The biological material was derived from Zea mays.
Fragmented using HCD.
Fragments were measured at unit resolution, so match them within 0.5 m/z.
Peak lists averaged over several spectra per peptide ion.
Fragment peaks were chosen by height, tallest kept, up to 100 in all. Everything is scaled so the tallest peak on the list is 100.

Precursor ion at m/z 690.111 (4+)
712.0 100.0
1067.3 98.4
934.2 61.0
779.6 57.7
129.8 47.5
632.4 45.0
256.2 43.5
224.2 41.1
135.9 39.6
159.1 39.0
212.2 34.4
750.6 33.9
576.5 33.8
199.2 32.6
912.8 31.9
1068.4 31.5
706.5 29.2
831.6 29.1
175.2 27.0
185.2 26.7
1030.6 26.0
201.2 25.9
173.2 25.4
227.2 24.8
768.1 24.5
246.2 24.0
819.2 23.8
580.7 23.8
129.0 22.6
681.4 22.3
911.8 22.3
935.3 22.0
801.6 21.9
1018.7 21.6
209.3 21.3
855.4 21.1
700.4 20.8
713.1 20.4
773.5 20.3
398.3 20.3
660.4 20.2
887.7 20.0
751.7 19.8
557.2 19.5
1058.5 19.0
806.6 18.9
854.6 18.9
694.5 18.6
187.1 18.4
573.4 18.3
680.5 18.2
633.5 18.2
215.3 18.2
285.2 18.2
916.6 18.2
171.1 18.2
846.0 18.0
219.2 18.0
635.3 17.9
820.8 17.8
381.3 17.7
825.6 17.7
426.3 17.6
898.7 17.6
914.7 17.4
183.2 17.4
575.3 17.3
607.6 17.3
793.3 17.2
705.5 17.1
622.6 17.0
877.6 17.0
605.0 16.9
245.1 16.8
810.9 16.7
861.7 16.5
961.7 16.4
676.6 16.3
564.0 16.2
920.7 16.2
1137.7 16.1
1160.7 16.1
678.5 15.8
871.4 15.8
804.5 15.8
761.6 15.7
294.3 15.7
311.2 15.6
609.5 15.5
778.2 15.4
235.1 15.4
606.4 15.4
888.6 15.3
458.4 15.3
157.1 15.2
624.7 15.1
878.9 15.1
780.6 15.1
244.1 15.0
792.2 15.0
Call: VKNPWPNVDAHSGVLLNHFGLSEAR
ID confidence: 0.99
Modifications: none | Molecular formula: C124H189N37O35 | Calculated mass: 2756.4147 Da | Cleavages seen: 14 of 24
Identified fragments:
712.0 → y20+++
1067.3 → y20++
779.6 → y7
632.4 → y6
159.1 → immonium W
750.6 → y14++
175.2 → y1
1030.6 → y9
246.2 → y2
819.2 → y15++
1018.7 → y19++
854.6 → y16++
633.5 → y6 iso1
916.6 → y8
575.3 → y5
961.7 → y18++
678.5 → y12++
780.6 → y7 iso1